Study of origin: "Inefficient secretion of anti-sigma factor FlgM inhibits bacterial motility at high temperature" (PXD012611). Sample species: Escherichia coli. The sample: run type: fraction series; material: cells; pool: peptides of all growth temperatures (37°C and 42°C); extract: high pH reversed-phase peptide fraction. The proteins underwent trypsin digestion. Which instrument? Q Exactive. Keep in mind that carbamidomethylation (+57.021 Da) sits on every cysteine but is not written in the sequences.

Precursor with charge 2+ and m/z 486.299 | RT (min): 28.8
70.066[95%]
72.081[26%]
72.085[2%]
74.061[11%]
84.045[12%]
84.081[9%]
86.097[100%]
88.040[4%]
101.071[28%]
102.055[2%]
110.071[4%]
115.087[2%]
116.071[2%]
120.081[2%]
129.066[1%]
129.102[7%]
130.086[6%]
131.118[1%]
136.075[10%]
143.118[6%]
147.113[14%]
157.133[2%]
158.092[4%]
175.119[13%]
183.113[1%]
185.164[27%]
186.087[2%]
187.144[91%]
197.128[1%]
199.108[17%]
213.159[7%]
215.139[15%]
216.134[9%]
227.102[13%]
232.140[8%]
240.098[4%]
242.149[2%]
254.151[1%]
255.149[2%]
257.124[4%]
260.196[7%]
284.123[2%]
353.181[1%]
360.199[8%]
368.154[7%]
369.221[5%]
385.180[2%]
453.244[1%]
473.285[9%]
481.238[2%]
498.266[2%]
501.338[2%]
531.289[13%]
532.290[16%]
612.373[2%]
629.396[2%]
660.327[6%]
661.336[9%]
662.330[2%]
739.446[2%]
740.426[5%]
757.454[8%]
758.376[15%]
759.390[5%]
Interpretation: TLQQQIIK [99%]
Molecular formula: C43H78N12O13
Theoretical neutral mass: 970.5811 Da
Cleavages seen: 5 of 7
Taxon: Escherichia coli
Precursor neutral mass: 970.583 Da
Ion assignments:
70.066[95%] <unknown>
72.081[26%] <unknown>
72.085[2%] <unknown>
74.061[11%] <a1>
84.045[12%] <imm Q-NH3>
84.081[9%] <imm K-NH3>
86.097[100%] <imm L/I>
88.040[4%] <unknown>
101.071[28%] <imm Q>
102.055[2%] <unknown>
110.071[4%] <unknown>
115.087[2%] <unknown>
116.071[2%] <unknown>
120.081[2%] <unknown>
129.066[1%] <unknown>
129.102[7%] <y1-H2O>
130.086[6%] <y1-NH3>
131.118[1%] <unknown>
136.075[10%] <unknown>
143.118[6%] <unknown>
147.113[14%] <y1>
157.133[2%] <unknown>
158.092[4%] <unknown>
175.119[13%] <unknown>
183.113[1%] <unknown>
185.164[27%] <unknown>
186.087[2%] <unknown>
187.144[91%] <a2>
197.128[1%] <b2-H2O>
199.108[17%] <unknown>
213.159[7%] <unknown>
215.139[15%] <b2>
216.134[9%] <unknown>
227.102[13%] <unknown>
232.140[8%] <unknown>
240.098[4%] <unknown>
242.149[2%] <unknown>
254.151[1%] <unknown>
255.149[2%] <unknown>
257.124[4%] <unknown>
260.196[7%] <y2>
284.123[2%] <unknown>
353.181[1%] <unknown>
360.199[8%] <unknown>
368.154[7%] <unknown>
369.221[5%] <unknown>
385.180[2%] <internal QQQ>
453.244[1%] <b4-H2O>
473.285[9%] <unknown>
481.238[2%] <unknown>
498.266[2%] <internal LQQQ>
501.338[2%] <y4>
531.289[13%] <unknown>
532.290[16%] <unknown>
612.373[2%] <y5-NH3>
629.396[2%] <y5>
660.327[6%] <unknown>
661.336[9%] <unknown>
662.330[2%] <unknown>
739.446[2%] <unknown>
740.426[5%] <y6-NH3>
757.454[8%] <y6>
758.376[15%] <unknown>
759.390[5%] <unknown>